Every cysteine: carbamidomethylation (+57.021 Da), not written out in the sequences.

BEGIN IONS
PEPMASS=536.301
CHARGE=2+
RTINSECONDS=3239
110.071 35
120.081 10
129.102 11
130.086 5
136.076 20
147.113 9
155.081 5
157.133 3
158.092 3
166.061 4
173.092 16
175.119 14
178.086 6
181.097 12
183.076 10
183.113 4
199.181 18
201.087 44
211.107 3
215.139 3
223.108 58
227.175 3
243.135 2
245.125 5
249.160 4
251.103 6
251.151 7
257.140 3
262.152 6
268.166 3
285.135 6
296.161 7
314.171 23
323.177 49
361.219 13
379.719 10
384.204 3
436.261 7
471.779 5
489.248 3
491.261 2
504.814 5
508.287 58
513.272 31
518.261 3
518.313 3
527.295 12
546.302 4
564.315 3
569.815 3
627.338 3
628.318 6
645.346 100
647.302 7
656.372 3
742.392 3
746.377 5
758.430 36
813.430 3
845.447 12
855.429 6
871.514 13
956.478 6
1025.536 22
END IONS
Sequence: EALIHFVSR - low or EAIIHFVSR - low
I/L variants: identical fragment masses.
Measured neutral mass: 1070.587 Da
Peak labels (first sequence):
175.119  y1
262.152  y2
361.219  y3
508.287  y4
645.346  y5
323.177  y5++
758.430  y6
379.719  y6++
871.514  y7
436.261  y7++
471.779  y8++
201.087  b2
314.171  b3
564.315  b5
158.092  y1-NH3
245.125  y2-NH3
491.261  y4-NH3
627.338  y5-H2O
628.318  y5-NH3
183.076  b2-H2O
296.161  b3-H2O
546.302  b5-H2O
173.092  a2
527.295  parent-H2O++
199.181  int(LI-CO)
227.175  int(LI)
251.151  int(IH)
257.140  int(HF-CO)
285.135  int(HF)
384.204  int(HFV)
110.071  immonium H
120.081  immonium F

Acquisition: Derived from Dehalobacter restrictus. Digestion protease: trypsin. Data were collected with HCD fragmentation on Orbitrap Exploris 480.